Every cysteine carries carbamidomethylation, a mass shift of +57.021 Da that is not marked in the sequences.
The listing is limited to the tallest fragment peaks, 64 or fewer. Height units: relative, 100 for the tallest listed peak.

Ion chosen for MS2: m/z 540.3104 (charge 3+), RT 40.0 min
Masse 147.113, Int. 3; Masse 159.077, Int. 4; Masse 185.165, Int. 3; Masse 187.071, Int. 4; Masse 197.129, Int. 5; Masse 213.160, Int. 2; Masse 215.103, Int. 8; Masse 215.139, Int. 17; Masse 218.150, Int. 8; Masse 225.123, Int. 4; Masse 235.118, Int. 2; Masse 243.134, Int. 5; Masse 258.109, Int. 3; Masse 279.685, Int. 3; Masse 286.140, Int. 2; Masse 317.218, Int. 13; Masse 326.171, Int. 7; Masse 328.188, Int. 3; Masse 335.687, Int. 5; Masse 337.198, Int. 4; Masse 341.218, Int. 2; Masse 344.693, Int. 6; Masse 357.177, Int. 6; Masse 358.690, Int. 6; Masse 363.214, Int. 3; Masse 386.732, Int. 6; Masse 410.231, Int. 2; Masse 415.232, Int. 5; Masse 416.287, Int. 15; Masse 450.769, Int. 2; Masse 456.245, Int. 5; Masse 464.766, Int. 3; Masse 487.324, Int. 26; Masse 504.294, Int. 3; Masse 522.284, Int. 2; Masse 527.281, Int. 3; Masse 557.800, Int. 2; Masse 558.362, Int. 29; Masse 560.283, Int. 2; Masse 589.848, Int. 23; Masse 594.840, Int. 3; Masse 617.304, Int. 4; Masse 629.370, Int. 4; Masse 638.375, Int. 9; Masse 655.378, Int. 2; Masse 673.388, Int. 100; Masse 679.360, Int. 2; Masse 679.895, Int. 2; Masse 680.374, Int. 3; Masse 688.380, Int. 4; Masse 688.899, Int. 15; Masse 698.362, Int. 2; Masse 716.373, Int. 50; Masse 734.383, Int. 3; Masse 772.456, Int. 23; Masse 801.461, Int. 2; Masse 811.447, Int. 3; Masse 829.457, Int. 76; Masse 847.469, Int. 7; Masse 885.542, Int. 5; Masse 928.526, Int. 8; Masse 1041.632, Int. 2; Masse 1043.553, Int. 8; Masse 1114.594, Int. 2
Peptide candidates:
1. ELTPHGVLVDAAVVAK	99%
Mods: none; Precursor error: +0.2 ppm; Intensity explained: 92%; Observed mass: 1617.909 Da; Order taken from the database: E1-L2, G6-V7
Marked peaks:
Masse 147.113, Int. 3 "y1"; Masse 159.077, Int. 4 "DA-CO internal"; Masse 185.165, Int. 3 "VL-CO internal"; Masse 187.071, Int. 4 "DA internal"; Masse 197.129, Int. 5 "?"; Masse 213.160, Int. 2 "VL internal"; Masse 215.103, Int. 8 "VD internal"; Masse 215.139, Int. 17 "a2"; Masse 218.150, Int. 8 "y2"; Masse 225.123, Int. 4 "b2-H2O"; Masse 235.118, Int. 2 "PH internal"; Masse 243.134, Int. 5 "b2"; Masse 258.109, Int. 3 "DAA internal"; Masse 279.685, Int. 3 "y6++"; Masse 286.140, Int. 2 "VDA internal"; Masse 317.218, Int. 13 "y3"; Masse 326.171, Int. 7 "b3-H2O"; Masse 328.188, Int. 3 "LVD internal"; Masse 335.687, Int. 5 "?"; Masse 337.198, Int. 4 "y7++"; Masse 341.218, Int. 2 "AAVV internal"; Masse 344.693, Int. 6 "?"; Masse 357.177, Int. 6 "VDAA internal"; Masse 358.690, Int. 6 "b7-H2O++"; Masse 363.214, Int. 3 "?"; Masse 386.732, Int. 6 "y8++"; Masse 410.231, Int. 2 "?"; Masse 415.232, Int. 5 "b8-H2O++"; Masse 416.287, Int. 15 "y4"; Masse 450.769, Int. 2 "?"; Masse 456.245, Int. 5 "?"; Masse 464.766, Int. 3 "b9-H2O++"; Masse 487.324, Int. 26 "y5"; Masse 504.294, Int. 3 "PHGVL internal"; Masse 522.284, Int. 2 "b10-H2O++"; Masse 527.281, Int. 3 "?"; Masse 557.800, Int. 2 "b11-H2O++"; Masse 558.362, Int. 29 "y6"; Masse 560.283, Int. 2 "b5-H2O"; Masse 589.848, Int. 23 "y12++"; Masse 594.840, Int. 3 "?"; Masse 617.304, Int. 4 "b6-H2O"; Masse 629.370, Int. 4 "y13-H2O++"; Masse 638.375, Int. 9 "y13++"; Masse 655.378, Int. 2 "y7-H2O"; Masse 673.388, Int. 100 "y7"; Masse 679.360, Int. 2 "?"; Masse 679.895, Int. 2 "y14-H2O++"; Masse 680.374, Int. 3 "?"; Masse 688.380, Int. 4 "?"; Masse 688.899, Int. 15 "y14++"; Masse 698.362, Int. 2 "?"; Masse 716.373, Int. 50 "b7-H2O"; Masse 734.383, Int. 3 "b7"; Masse 772.456, Int. 23 "y8"; Masse 801.461, Int. 2 "?"; Masse 811.447, Int. 3 "?"; Masse 829.457, Int. 76 "b8-H2O"; Masse 847.469, Int. 7 "b8"; Masse 885.542, Int. 5 "y9"; Masse 928.526, Int. 8 "b9-H2O"; Masse 1041.632, Int. 2 "y11"; Masse 1043.553, Int. 8 "b10-H2O"; Masse 1114.594, Int. 2 "b11-H2O"

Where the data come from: How were the ions fragmented? By HCD. These are synthetic peptides, not a digest.